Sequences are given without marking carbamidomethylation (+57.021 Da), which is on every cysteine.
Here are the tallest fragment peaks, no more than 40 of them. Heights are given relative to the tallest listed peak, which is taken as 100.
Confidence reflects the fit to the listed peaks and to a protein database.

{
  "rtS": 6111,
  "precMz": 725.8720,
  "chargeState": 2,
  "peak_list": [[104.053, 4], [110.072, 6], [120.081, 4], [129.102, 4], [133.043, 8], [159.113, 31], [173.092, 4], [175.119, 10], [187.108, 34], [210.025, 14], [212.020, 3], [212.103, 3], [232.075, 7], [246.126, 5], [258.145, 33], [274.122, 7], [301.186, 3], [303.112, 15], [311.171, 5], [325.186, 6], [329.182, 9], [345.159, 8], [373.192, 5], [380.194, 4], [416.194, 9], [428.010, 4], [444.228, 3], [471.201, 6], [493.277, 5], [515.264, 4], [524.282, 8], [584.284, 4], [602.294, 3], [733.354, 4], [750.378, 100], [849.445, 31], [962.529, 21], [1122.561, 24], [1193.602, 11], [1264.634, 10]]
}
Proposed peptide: SVAACLVPESYVR [99%]
Mods: only the fixed ones | Calculated mass: 1449.7286 Da | Mass error: +0.6 ppm | Cleavages seen: 8 of 12 | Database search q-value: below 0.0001 | From protein: G domain-containing protein (LtaPh_3009700, A0A640KLT9) | Protein positions: 531-543 | Species: Leishmania tarentolae | Observed mass: 1449.729 Da
Labelled peaks:
imm. C(cam) 133.043
a2 159.113
y1 175.119
b2 187.108
int(AC) 232.075
int(CL-CO) 246.126
b3 258.145
int(CL) 274.122
a4 301.186
int(AAC) 303.112
b4-H2O 311.171
b4 329.182
int(ACL) 345.159
int(CLV) 373.192
int(AACL) 416.194
int(ACLV) 444.228
b5-H2O 471.201
y4 524.282
b6-H2O 584.284
b6 602.294
y6-NH3 733.354
y6 750.378
y7 849.445
y8 962.529
y9 1122.561
y10 1193.602
y11 1264.634

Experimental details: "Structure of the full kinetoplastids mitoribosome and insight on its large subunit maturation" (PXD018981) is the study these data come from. Species listed for the study: Leishmania tarentolae and Trypanosoma cruzi cruzi. The protein sample was treated with trypsin for digestion. Spectra were recorded on Q Exactive using HCD fragmentation.